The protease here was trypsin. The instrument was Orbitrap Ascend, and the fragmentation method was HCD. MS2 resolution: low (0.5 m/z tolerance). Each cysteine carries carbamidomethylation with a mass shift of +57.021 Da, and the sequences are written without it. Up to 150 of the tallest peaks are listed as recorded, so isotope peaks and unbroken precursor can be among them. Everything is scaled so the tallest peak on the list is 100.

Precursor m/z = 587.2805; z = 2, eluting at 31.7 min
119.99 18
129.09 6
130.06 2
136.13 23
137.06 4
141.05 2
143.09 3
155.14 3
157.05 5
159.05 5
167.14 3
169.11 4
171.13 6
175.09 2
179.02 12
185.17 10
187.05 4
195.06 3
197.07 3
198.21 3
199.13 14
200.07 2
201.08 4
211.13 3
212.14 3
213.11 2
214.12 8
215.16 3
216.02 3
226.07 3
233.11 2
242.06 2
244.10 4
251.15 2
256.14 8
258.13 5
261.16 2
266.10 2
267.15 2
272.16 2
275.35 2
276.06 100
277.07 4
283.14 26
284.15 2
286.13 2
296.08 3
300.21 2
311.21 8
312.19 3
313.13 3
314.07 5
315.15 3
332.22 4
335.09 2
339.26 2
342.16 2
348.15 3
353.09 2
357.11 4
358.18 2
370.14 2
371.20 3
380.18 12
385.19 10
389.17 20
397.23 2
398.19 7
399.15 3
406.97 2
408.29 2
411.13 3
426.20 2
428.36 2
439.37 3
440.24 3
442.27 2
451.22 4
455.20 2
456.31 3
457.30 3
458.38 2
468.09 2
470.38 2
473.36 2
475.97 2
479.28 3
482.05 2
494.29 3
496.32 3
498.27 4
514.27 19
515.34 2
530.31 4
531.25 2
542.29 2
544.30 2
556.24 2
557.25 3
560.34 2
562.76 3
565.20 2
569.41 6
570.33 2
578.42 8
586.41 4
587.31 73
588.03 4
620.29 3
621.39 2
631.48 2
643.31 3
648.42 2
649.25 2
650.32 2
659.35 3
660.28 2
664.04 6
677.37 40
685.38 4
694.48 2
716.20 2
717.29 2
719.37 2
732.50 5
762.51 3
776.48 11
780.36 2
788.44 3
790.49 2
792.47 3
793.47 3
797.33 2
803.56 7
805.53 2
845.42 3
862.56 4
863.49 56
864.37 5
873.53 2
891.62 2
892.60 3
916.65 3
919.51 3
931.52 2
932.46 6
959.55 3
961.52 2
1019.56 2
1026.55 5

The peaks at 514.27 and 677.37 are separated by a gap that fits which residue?
The gap amounts to 163.10; the matching residue is tyrosine (Y) at residue mass 163.06.

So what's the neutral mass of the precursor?
From (m/z − 1.00728) × 2 we get 1172.546 Da.

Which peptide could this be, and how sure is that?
{"FYSVYGSGQR[Label:13C(6)15N(4)]": 0.99}

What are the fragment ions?
y1 = 185.17, y4 = 457.30, y5 = 514.27, y6 = 677.37, y7 = 776.48, y7++ = 389.17, y8 = 863.49, y9 = 1026.55, b2 = 311.21, b3 = 398.19, b6 = 717.29, y5-H2O = 496.32, y6-H2O = 659.35, y8-H2O = 845.42, b3-H2O = 380.18, b4-H2O = 479.28, a2 = 283.14, Imm-Y = 136.13, y5 iso1 = 515.34, y8 iso1 = 864.37

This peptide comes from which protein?
Small ribosomal subunit protein mS23 (MRPS23, Q9Y3D9), residues 74 to 83.